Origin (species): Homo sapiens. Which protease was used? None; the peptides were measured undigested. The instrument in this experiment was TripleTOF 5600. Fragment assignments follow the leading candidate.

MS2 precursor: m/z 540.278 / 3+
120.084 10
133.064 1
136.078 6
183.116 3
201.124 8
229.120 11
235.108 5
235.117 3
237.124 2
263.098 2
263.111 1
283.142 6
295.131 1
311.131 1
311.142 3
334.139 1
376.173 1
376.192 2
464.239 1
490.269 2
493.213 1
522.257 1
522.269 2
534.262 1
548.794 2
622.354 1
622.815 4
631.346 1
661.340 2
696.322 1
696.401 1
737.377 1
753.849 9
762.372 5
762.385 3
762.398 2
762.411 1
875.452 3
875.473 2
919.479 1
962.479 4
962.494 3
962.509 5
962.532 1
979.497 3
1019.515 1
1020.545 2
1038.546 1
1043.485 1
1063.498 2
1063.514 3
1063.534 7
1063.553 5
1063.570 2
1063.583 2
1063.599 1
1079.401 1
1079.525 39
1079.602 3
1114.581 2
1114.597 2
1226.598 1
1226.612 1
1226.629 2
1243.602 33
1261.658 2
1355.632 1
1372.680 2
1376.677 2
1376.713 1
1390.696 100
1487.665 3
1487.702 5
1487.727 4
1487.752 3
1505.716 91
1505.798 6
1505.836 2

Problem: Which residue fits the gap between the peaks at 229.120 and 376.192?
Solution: The observed gap, 147.072, agrees with the residue mass of phenylalanine (F), 147.068.

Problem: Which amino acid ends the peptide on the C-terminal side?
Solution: Glutamate, i.e. E.

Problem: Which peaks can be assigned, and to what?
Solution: {"136.078": "immonium Y", "201.124": "a(2)", "229.120": "b(2)", "295.131": "y(2)", "311.142": "int(FY)", "376.192": "b(3)", "490.269": "y(8)^2", "522.269": "y(4)", "661.340": "y(5)-17", "762.385": "y(6)-17", "875.473": "y(7)-17", "962.509": "y(8)-17", "1063.553": "y(9)-17", "1226.612": "y(10)-17", "1372.680": "y(11)-18", "1390.696": "y(11)", "1487.727": "y(12)-18", "1505.716": "y(12)"}

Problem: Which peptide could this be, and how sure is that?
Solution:
* IDFYTSITRARFE 99%

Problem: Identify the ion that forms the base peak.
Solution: The ion at m/z 1390.696 is y(11), corresponding to the last 11 residues (FYTSITRARFE), charge 1+.